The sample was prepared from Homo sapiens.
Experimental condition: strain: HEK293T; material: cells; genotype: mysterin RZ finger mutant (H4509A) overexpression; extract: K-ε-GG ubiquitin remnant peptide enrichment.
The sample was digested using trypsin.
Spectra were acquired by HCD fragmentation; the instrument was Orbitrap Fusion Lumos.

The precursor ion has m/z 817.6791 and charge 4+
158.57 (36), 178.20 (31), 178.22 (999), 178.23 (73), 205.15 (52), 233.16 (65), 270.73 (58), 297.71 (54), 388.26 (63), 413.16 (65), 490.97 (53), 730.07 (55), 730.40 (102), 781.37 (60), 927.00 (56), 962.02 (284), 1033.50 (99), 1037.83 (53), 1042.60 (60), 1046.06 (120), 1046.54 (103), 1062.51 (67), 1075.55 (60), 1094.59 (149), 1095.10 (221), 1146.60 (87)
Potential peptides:
- ADIPLPEGEASPPAPPLK[GG]QVLEMQEQLQK (0.60)
Fragment annotation: y3 = 388.26 | internal PEGE = 413.16 | y18^3 = 730.07 | y15^2 = 962.02 | y8 = 1033.50 | y17^2 = 1046.06 | b11-H2O = 1062.51 | y18^2 = 1094.59 | y18^2 iso1 = 1095.10 | y9 = 1146.60